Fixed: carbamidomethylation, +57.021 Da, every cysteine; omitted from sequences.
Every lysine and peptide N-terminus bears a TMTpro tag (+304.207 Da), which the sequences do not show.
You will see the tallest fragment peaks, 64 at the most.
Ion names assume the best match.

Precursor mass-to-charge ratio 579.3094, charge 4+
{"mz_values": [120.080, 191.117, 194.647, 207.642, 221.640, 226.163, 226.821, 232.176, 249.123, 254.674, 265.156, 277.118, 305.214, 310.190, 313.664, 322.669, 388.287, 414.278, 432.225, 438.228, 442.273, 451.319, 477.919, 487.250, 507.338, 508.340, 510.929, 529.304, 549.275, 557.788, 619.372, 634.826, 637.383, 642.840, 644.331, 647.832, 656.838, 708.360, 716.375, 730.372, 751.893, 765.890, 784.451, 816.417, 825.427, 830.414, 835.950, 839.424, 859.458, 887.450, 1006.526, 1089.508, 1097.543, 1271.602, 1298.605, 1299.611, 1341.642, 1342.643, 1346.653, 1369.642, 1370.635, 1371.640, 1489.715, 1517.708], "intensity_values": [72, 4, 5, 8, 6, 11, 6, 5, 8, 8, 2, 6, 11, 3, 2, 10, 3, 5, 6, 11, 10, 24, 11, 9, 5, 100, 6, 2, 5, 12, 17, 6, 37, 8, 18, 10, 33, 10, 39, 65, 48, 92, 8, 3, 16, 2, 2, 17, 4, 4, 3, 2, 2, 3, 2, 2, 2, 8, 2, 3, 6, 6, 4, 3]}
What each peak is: imm F at 120.080 | b1^2 at 221.640 | y1^2 at 226.163 | int. TF at 249.123 | y2^2 at 254.674 | b2^2 at 265.156 | int. FE at 277.118 | whole tag at 305.214 | y3-H2O^2 at 310.190 | b3-H2O^2 at 313.664 | b3^2 at 322.669 | a1 at 414.278 | b8^3 at 438.228 | b1 at 442.273 | y1 at 451.319 | b9^3 at 487.250 | y2 at 508.340 | b10^3 at 510.929 | b2 at 529.304 | b6-NH3^2 at 549.275 | b6^2 at 557.788 | y3-H2O at 619.372 | y3 at 637.383 | b3 at 644.331 | b8-H2O^2 at 647.832 | b8^2 at 656.838 | b9^2 at 730.372 | b10^2 at 765.890 | y4 at 784.451 | b4 at 830.414 | y11^2 at 835.950 | b11^2 at 839.424 | b6-NH3 at 1097.543
Proposed sequence: HSDWQRPTFAFEGK
Assignment confidence: firm, 99%
Molecular formula: C94[13C]14H158N24[15N]4O28; Precursor mass error: -2.9 ppm; Residues whose order the peaks leave open: Q5-R6, P7-T8

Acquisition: Enzymatic digestion was performed using trypsin. Instrument used: Orbitrap Fusion Lumos.